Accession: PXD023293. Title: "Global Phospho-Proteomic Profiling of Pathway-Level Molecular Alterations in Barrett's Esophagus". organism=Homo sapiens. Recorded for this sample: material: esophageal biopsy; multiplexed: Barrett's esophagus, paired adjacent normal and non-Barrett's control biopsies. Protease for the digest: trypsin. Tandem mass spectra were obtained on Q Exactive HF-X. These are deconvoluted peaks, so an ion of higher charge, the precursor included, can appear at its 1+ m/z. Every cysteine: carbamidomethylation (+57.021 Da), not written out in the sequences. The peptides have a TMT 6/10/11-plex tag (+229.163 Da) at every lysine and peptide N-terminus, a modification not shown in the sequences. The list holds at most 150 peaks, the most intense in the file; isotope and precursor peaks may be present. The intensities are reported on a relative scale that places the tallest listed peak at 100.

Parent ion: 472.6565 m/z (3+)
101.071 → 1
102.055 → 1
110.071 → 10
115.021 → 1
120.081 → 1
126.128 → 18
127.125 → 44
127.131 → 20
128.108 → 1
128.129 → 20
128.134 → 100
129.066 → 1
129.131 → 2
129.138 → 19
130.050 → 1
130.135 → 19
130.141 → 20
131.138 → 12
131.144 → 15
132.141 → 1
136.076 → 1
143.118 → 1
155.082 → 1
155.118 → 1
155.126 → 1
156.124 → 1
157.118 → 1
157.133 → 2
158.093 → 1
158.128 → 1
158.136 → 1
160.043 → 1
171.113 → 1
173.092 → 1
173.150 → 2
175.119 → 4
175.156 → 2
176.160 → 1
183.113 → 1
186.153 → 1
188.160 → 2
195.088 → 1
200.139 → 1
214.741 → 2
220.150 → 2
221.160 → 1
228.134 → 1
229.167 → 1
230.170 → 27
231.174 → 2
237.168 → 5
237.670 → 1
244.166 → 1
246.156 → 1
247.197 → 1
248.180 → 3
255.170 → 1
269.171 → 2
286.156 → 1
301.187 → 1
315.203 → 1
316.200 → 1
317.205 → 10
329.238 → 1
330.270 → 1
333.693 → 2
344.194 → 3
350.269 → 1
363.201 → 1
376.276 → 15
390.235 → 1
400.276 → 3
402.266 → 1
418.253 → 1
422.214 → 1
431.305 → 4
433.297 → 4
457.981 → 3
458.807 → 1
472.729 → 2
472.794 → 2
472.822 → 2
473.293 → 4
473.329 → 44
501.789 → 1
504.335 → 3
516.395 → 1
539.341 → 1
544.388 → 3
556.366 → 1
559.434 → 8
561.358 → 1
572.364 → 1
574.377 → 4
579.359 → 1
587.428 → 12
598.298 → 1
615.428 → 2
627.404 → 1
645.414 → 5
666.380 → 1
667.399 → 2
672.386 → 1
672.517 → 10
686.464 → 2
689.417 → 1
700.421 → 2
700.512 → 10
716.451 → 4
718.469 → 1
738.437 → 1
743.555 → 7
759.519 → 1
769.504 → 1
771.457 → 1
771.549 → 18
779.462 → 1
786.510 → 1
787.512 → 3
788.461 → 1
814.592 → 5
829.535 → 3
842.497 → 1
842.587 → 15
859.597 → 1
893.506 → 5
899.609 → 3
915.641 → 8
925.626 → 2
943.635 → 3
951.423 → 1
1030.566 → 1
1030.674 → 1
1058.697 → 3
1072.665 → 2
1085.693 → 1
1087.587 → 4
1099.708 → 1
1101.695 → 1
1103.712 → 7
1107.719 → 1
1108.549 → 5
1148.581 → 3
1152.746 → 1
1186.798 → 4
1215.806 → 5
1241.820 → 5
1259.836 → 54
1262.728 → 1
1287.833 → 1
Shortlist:
- KLAATPK (firm)
Chemical formula: C57[13C]12H121N12[15N]3O15
Intensity explained: 61%
Bond coverage: 6 of 6
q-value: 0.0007
Source protein: Histone H1.0 (H1-0, P07305)
Taxon: Homo sapiens
Order taken from the database: none
Interpreted peaks:
ion	m/z
y1	376.276
y2 2+	237.168
y3	574.377
y4	645.414
y5	716.451
y6	829.535
b1	587.428
b2	700.512
b3	771.549
b4	842.587
b5	943.635
y3-H2O	556.366
y4-H2O	627.404
b5-H2O	925.626
a1	559.434
a2	672.517
a3	743.555
a4	814.592
a5	915.641
whole tag	230.170
reporter	126.128
reporter	127.125
reporter	127.131
reporter	128.129
reporter	128.134
reporter	129.131
reporter	129.138
reporter	130.135
reporter	130.141
reporter	131.138
reporter	131.144
reporter isotope	132.141
whole tag isotope	231.174
y2 2+ isotope	237.670